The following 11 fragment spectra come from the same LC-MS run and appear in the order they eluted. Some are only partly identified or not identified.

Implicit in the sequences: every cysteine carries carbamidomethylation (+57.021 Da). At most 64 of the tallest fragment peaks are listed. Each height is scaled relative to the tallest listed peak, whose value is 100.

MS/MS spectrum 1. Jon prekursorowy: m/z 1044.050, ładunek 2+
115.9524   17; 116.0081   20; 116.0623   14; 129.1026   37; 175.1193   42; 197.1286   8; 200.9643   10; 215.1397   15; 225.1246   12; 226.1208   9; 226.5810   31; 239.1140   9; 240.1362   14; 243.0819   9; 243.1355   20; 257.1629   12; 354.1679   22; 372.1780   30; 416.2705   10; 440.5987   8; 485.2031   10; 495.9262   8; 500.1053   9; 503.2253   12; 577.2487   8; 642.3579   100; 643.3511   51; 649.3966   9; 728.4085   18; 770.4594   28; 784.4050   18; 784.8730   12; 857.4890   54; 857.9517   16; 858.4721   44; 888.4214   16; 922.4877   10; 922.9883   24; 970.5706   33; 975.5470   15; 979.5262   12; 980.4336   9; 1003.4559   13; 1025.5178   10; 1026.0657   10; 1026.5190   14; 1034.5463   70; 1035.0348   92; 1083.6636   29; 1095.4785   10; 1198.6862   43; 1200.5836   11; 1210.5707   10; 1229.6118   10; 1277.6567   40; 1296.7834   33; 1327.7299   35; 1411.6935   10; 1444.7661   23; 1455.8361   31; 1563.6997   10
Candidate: EIEMQKEDLLSKPEQIR picked at isotope +1
Est. probability: 99%
Bond coverage: 13 of 16
Peaks accounted for:
m/z 642.36: y5
m/z 1035.03: precursor-17(2+)
m/z 1034.55: precursor-18(2+)
m/z 857.49: y7
m/z 1198.69: y10
m/z 175.12: y1
m/z 1327.73: y11
m/z 970.57: y8
m/z 1455.84: y12
m/z 372.18: b3
m/z 1083.66: y9
m/z 770.46: y6
m/z 922.99: y15(2+) iso1
m/z 1444.77: b12
m/z 354.17: b3-18
m/z 243.14: b2
m/z 728.41: y12(2+)
m/z 857.95: y14(2+)
m/z 888.42: b7
m/z 215.14: a2
m/z 1003.46: b8
m/z 225.12: b2-18
m/z 257.16: int. QK
m/z 503.23: b4
m/z 922.49: y15(2+)
m/z 1229.61: b10
m/z 485.20: b4-18
m/z 416.27: y3

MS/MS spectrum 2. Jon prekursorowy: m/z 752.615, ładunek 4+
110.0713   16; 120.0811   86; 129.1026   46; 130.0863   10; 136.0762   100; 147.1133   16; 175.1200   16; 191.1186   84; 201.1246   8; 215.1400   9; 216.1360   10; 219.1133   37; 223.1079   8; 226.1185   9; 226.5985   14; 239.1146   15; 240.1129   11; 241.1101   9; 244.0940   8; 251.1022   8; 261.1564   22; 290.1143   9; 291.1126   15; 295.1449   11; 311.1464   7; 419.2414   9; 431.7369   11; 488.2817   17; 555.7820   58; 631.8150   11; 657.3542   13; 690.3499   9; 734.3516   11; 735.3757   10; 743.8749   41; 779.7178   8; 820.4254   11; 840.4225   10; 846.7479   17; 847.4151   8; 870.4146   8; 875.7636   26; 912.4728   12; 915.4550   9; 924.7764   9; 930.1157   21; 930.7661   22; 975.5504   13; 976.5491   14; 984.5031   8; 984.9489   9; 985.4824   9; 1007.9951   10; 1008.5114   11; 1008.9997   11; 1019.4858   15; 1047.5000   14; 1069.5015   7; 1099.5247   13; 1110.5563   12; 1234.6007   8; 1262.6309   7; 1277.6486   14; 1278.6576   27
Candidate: AFYSNSSLVHLQAGHCPHDEVPEAVNK picked at isotope +1
Est. probability: 85%
Bond coverage: 11 of 26
Peaks accounted for:
m/z 136.08: Y immonium
m/z 120.08: F immonium
m/z 191.12: a2
m/z 129.10: y1-18
m/z 219.11: b2
m/z 875.76: y24(3+)
m/z 261.16: y2
m/z 930.12: y25(3+)
m/z 846.75: y23(3+)
m/z 110.07: H immonium
m/z 147.11: y1
m/z 1019.49: y18(2+)
m/z 657.35: y6
m/z 216.14: y4(2+)
m/z 130.09: y1-17
m/z 870.41: b8
m/z 223.11: int. YS-28
m/z 201.12: int. SL
m/z 1234.60: y11
m/z 251.10: int. YS
m/z 779.72: y21(3+)

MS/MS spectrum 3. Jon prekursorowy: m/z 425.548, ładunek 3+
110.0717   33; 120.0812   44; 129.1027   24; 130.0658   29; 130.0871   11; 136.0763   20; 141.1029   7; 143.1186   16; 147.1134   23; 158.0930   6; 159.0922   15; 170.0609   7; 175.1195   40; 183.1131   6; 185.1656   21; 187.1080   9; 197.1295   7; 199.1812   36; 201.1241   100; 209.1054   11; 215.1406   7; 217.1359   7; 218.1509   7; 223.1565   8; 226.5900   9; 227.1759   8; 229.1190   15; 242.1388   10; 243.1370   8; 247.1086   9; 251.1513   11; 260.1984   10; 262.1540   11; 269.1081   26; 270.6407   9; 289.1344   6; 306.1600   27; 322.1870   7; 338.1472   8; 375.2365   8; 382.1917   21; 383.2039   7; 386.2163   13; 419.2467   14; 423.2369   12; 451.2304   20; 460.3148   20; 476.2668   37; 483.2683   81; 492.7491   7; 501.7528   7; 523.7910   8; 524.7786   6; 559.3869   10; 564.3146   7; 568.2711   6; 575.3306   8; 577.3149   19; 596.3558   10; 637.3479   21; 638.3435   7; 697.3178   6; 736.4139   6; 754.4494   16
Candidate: MHLWETGIMR picked at isotope +1
Est. probability: 99%
Bond coverage: 8 of 9
Peaks accounted for:
m/z 175.12: y1
m/z 476.27: y4
m/z 110.07: H immonium
m/z 306.16: y2
m/z 269.11: b2
m/z 382.19: b3
m/z 577.31: y5
m/z 159.09: W immonium
m/z 419.25: y3
m/z 158.09: y1-17
m/z 568.27: b4
m/z 289.13: y2-17
m/z 697.32: b5

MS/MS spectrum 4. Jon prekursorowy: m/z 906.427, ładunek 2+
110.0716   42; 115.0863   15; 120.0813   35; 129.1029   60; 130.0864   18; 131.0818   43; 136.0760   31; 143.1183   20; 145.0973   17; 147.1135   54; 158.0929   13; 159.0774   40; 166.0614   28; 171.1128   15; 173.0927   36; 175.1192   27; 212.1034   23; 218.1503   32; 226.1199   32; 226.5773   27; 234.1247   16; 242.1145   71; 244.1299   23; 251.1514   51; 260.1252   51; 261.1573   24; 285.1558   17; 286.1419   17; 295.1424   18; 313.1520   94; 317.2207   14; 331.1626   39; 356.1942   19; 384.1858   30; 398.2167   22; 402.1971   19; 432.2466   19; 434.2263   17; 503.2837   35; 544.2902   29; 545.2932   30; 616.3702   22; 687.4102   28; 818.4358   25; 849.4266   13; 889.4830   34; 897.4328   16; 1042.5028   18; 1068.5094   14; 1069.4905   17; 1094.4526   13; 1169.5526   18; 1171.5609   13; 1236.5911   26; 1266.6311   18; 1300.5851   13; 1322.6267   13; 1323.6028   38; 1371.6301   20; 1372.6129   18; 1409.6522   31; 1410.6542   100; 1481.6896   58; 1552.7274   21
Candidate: NPTQAEETYSMVTANR
Est. probability: 85%
Bond coverage: 7 of 15; Cleavage: one end was not made by the enzyme
Peaks accounted for:
m/z 313.15: b3
m/z 1481.69: y13-18
m/z 136.08: Y immonium
m/z 175.12: y1
m/z 212.10: b2
m/z 1371.63: y12
m/z 295.14: b3-18
m/z 1042.50: y9
m/z 285.16: a3
m/z 1300.59: y11
m/z 1171.56: y10
m/z 158.09: y1-17

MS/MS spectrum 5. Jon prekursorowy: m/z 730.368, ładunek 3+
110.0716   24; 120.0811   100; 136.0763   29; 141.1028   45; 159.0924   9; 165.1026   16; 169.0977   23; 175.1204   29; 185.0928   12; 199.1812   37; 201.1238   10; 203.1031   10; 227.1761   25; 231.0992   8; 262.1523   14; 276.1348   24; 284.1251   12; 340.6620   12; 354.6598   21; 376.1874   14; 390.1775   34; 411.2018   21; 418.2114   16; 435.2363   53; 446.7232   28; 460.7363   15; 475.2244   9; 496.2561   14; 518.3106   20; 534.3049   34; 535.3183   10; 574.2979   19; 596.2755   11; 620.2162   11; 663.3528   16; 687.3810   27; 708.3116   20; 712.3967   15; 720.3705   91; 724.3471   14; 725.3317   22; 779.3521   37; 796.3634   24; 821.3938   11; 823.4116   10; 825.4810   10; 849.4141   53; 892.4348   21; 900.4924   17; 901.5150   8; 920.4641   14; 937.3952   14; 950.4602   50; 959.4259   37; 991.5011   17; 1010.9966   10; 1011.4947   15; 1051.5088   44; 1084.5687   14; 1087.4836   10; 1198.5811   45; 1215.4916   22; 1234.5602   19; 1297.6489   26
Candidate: APGETWHIVFTTEGEVPYR
Est. probability: 99%
Bond coverage: 12 of 18; Cleavage: one end was not made by the enzyme
Peaks accounted for:
m/z 120.08: F immonium
m/z 720.37: y6
m/z 435.24: y3
m/z 849.41: y7
m/z 950.46: y8
m/z 1198.58: y10
m/z 141.10: a2
m/z 1051.51: y9
m/z 779.35: b7
m/z 534.30: y4
m/z 390.18: b7(2+)
m/z 175.12: y1
m/z 136.08: Y immonium
m/z 446.72: b8(2+)
m/z 1297.65: y11
m/z 110.07: H immonium
m/z 169.10: b2
m/z 892.43: b8
m/z 708.31: int. PGETWH
m/z 991.50: b9
m/z 418.21: y3-17
m/z 663.35: y5
m/z 1011.49: y17(2+) iso1
m/z 496.26: b9(2+)
m/z 185.09: int. TT-18
m/z 284.13: int. PGE
m/z 203.10: int. TT
m/z 1011.00: y17(2+)
m/z 159.09: W immonium
m/z 231.10: int. ET

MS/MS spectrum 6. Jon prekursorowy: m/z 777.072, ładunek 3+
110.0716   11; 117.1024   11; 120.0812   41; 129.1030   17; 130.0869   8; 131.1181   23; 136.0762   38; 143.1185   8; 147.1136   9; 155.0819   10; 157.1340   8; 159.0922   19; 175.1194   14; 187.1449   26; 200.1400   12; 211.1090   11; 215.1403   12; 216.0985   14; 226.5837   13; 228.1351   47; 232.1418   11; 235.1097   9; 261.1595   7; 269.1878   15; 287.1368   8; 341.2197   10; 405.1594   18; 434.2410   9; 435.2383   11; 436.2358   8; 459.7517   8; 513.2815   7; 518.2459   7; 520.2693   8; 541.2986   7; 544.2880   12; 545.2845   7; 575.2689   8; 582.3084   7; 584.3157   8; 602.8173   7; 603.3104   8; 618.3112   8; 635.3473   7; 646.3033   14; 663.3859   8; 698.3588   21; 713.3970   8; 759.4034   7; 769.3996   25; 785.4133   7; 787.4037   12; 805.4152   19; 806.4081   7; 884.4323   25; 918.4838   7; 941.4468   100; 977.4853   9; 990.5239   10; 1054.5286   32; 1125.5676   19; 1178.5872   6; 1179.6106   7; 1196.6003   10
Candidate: VQLAETYLSQAALGDANAD[-18.0106]AIGR
Est. probability: 85%
Bond coverage: 16 of 22
Peaks accounted for:
m/z 941.45: y10
m/z 228.14: b2
m/z 136.08: Y immonium
m/z 1054.53: y11
m/z 769.40: y8
m/z 884.43: y9
m/z 698.36: y7
m/z 1125.57: y12
m/z 805.42: b7
m/z 216.10: int. SQ
m/z 175.12: y1
m/z 200.14: a2
m/z 787.40: b7-18
m/z 232.14: y2
m/z 211.11: b2-17
m/z 1196.60: y13
m/z 341.22: b3
m/z 584.32: y6
m/z 287.14: int. SQA
m/z 513.28: y5
m/z 918.48: b8
m/z 541.30: b5
m/z 1178.59: y13-18

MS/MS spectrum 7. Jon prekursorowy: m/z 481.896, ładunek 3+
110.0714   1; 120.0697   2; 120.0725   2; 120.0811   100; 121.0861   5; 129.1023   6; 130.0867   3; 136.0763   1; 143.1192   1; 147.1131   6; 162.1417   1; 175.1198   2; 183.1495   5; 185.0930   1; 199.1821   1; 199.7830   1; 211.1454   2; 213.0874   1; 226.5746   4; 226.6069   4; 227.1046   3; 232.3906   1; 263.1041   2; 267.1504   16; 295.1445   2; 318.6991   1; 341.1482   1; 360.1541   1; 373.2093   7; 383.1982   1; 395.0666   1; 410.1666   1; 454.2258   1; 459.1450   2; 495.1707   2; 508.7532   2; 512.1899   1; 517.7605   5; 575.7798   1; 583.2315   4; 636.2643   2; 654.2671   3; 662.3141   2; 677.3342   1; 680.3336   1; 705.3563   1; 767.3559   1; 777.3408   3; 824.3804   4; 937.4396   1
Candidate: FFDPLGLAADPEK with an aluminium ion in place of three protons (+23.958 Da); the site is not settled
Est. probability: 90%
Peaks accounted for:
m/z 120.08: F immonium
m/z 267.15: a2
m/z 373.21: y3
m/z 147.11: y1
m/z 129.10: y1-18
m/z 121.09: F immonium iso1
m/z 517.76: y10(2+)
m/z 183.15: int. PL-28
m/z 824.38: y8
m/z 583.23: y5
m/z 654.27: y6
m/z 130.09: y1-17
m/z 227.10: int. PE
m/z 495.17: y4-17
m/z 508.75: y10-18(2+)
m/z 211.15: int. PL
m/z 295.14: b2
m/z 263.10: int. FD
m/z 636.26: y6-18
m/z 213.09: int. DP
m/z 767.36: y7
m/z 410.17: b3
m/z 512.19: y4
m/z 185.09: int. DP-28
m/z 677.33: b6
m/z 360.15: int. FDP

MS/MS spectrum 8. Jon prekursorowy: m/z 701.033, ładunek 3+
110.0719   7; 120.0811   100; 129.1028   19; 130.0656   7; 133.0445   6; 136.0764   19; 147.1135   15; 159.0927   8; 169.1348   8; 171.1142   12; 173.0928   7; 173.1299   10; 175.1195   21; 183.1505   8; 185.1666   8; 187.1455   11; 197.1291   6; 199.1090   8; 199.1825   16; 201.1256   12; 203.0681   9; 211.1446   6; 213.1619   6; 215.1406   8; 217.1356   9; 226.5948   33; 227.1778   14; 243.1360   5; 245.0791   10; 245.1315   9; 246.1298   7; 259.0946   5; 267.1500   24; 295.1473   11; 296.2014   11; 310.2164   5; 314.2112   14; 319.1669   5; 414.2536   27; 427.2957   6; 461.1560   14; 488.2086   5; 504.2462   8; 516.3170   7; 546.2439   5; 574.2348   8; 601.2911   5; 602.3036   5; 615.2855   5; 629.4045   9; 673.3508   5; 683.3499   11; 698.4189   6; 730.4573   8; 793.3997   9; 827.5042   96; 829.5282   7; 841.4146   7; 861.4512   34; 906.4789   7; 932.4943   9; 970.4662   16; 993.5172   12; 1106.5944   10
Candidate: SDEEILTAADEVPTIDLLR picked at isotope +1
Est. probability: 90%
Bond coverage: 8 of 18
Peaks accounted for:
m/z 827.50: y7
m/z 414.25: y7(2+)
m/z 175.12: y1
m/z 461.16: b4
m/z 203.07: b2
m/z 629.40: y5
m/z 730.46: y6
m/z 574.23: b5
m/z 516.32: y4
m/z 841.41: b8-18
m/z 546.24: a5

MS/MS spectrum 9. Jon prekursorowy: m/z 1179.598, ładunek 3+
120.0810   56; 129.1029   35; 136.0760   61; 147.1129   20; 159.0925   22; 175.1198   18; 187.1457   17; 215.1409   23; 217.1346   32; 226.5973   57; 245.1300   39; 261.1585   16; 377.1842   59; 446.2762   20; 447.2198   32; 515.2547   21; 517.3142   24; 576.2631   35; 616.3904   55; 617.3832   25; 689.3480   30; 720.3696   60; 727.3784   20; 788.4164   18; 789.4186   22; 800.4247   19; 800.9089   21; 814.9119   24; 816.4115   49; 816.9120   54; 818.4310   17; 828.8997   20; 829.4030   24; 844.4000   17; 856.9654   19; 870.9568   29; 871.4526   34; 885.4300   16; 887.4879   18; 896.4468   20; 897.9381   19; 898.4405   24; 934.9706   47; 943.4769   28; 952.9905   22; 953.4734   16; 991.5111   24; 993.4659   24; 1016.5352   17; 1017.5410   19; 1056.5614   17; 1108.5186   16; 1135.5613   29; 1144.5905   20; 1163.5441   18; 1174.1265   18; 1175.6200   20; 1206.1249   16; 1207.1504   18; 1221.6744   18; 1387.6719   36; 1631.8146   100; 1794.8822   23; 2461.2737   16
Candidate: KGFLAVSDNKDAYAFLYPFGWQEVVIEGQDK picked at isotope +2
Est. probability: 60%
Alternative assignments: KGFLAVSDN[+0.9840]KDAYAFLYPFGWQEVVIEGQDK picked at isotope +1 (prob. 40%)
Either deamidation, or the instrument picked a heavier isotope.
Peaks accounted for, assuming the first:
m/z 1631.81: y14
m/z 136.08: Y immonium
m/z 120.08: F immonium
m/z 616.39: b6
m/z 816.91: y14(2+) iso1
m/z 816.41: y14(2+)
m/z 245.13: int. PF
m/z 1387.67: y12
m/z 576.26: y5
m/z 129.10: y1-18
m/z 871.45: b16(2+) iso1
m/z 217.13: int. PF-28
m/z 447.22: y4
m/z 689.35: y6
m/z 870.96: b16(2+)
m/z 943.48: b17-18(2+)
m/z 898.44: y15(2+) iso1
m/z 517.31: b5
m/z 1794.88: y15
m/z 789.42: y7 iso1
m/z 159.09: W immonium
m/z 446.28: b4
m/z 1175.62: b11
m/z 147.11: y1
m/z 1144.59: y10
m/z 1017.54: y9 iso1
m/z 800.42: b8-18
m/z 897.94: y15(2+)
m/z 887.49: y8
m/z 788.42: y7
m/z 1016.54: y9
m/z 818.43: b8
m/z 261.16: int. FL

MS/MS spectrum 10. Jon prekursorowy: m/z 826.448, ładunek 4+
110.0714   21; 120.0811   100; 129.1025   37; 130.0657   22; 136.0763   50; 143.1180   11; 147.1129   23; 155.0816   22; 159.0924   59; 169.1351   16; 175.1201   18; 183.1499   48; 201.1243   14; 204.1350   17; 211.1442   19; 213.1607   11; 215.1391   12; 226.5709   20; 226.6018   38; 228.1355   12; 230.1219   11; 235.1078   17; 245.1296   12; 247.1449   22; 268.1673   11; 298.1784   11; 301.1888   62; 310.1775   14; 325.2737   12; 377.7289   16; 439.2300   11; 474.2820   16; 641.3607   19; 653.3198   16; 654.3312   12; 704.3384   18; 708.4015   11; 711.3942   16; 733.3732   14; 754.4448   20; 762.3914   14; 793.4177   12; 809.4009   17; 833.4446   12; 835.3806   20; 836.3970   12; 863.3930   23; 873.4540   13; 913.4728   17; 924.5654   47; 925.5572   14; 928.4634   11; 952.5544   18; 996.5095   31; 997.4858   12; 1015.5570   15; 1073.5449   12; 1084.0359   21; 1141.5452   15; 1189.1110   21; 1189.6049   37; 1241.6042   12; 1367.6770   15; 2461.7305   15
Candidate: KGVENLLAVPISFVSEHIETLEEIDVEYK picked at isotope +2
Est. probability: 90%
Bond coverage: 10 of 28
Peaks accounted for:
m/z 120.08: F immonium
m/z 136.08: Y immonium
m/z 924.57: b9
m/z 1189.60: y20(2+) iso1
m/z 129.10: y1-18
m/z 147.11: y1
m/z 110.07: H immonium
m/z 1189.11: y20(2+)
m/z 1084.04: y18(2+)
m/z 754.44: b7
m/z 641.36: b6
m/z 809.40: y13(2+)
m/z 653.32: y5
m/z 377.73: b7(2+)
m/z 1367.68: y11
m/z 310.18: y2
m/z 439.23: y3
m/z 298.18: int. PIS
m/z 268.17: b3-17

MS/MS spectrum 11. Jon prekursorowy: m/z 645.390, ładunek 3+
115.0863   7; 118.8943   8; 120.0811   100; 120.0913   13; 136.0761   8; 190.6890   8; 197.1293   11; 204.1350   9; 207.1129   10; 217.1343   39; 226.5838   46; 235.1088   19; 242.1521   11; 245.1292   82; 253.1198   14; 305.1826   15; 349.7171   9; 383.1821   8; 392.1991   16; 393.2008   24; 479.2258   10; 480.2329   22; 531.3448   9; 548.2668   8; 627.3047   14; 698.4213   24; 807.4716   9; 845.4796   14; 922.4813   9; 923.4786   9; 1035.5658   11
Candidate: AAVIGFLLLLDFELLTGK picked at isotope +1
Est. probability: 90%
Bond coverage: 7 of 17
Peaks accounted for:
m/z 120.08: F immonium
m/z 305.18: y3
m/z 1035.57: y9
m/z 242.15: b3
m/z 807.47: y7
m/z 531.34: y5
m/z 204.14: y2
m/z 923.48: y8 iso1
m/z 922.48: y8
m/z 115.09: a2

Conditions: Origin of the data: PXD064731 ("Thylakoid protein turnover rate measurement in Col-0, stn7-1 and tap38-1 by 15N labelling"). Sample: Arabidopsis thaliana. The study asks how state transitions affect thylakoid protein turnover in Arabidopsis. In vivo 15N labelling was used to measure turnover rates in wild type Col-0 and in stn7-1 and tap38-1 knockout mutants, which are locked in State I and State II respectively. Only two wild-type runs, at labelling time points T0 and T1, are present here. Recorded for this sample: strain: Col-0; genotype: wild type; treatment: 15N metabolic labelling. Peptides were produced with trypsin as the protease. The instrument in this experiment was Orbitrap Exploris 240; ions were fragmented by HCD.